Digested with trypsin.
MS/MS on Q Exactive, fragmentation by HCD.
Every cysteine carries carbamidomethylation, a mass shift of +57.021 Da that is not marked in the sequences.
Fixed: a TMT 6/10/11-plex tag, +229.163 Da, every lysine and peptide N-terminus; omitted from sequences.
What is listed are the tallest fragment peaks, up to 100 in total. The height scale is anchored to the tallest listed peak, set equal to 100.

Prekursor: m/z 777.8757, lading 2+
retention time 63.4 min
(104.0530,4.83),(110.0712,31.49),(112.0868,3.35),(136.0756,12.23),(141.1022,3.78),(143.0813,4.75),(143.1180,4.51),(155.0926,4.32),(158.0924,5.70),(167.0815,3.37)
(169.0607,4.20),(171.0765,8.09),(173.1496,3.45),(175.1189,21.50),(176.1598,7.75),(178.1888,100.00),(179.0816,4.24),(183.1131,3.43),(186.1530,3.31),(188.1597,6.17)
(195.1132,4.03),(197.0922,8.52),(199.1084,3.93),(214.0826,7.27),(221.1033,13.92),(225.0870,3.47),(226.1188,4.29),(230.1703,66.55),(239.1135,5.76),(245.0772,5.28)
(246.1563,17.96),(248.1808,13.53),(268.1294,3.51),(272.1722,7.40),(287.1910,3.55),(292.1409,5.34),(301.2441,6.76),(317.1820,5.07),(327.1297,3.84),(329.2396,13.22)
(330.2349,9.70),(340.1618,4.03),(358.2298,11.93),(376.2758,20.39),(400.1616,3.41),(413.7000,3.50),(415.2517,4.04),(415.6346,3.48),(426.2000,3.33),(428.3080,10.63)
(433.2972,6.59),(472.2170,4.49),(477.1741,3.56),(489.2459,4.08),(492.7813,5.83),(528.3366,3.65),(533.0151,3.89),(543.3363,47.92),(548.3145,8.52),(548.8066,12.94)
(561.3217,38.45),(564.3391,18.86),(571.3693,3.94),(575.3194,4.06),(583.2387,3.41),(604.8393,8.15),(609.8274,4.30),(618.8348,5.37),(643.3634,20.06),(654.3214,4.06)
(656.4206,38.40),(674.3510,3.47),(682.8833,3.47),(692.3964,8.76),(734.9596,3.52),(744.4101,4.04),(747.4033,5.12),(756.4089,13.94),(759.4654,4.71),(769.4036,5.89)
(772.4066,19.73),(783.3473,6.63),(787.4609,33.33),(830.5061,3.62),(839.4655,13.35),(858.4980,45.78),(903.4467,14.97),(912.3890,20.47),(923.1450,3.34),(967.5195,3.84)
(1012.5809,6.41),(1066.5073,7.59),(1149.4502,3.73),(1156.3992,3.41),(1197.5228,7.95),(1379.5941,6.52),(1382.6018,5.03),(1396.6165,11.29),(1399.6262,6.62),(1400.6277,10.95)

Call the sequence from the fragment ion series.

For the precursor at m/z 777.8757 in charge state 2+, the neutral mass is 1553.737 Da.

y series, C-terminal end first, starting from the mass of water plus a proton (19.018):
y1 175.1189: +156.1011 = R
y2 246.1563: +71.0374 = A
y4 489.2459: +243.0896 = perhaps D + Q, or E + N, or G + W (order unknown)
y6 783.3473: +294.1014 = perhaps F + M(+15.99), or M + Y (order unknown)
y7 912.3890: +129.0417 = E
y(n) 1197.5228: +285.1338 = perhaps E + R, or V + W (order unknown)
Subtract the last y ion from the whole peptide (MH+): 357.22 = Q with the terminal +229.16

b-ion series, N-terminus onward, starting at 1.007 (a proton):
b1 358.2298: +357.2225 = Q with the terminal +229.16
b2 415.2517: +57.0219 = G
b3 528.3366: +113.0849 = L/I
b4 643.3634: +115.0268 = D
b5 772.4066: +129.0432 = E
b6 903.4467: +131.0401 = M
b7 1066.5073: +163.0606 = Y

Combined: QGLDEMY[gap 243.0896]AR. These steps give only the mass of each gap. Each L may be isoleucine.

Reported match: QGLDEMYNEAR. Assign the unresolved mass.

- NE: calculated 243.086, observed 243.0896
The whole peptide comes to 1553.735 Da, against 1553.737 measured.

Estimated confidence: 99%
Fragment assignments: y1+ +R at 175.1189, y2+ +A at 246.1563, y4+ +NE at 489.2459, y6+ +MY at 783.3473, y7+ +E at 912.3890, y10+ +GLD at 1197.5228, b1+ +Q at 358.2298, b2+ +G at 415.2517, b3+ +L at 528.3366, b4+ +D at 643.3634, b5+ +E at 772.4066, b6+ +M at 903.4467, b7+ +Y at 1066.5073, y1-NH3+ at 158.0924, y4-NH3+ at 472.2170, a1+ at 330.2349, a5+ at 744.4101, imm. M at 104.0530, imm. R-NH3 at 112.0868, imm. Y at 136.0756, whole tag at 230.1703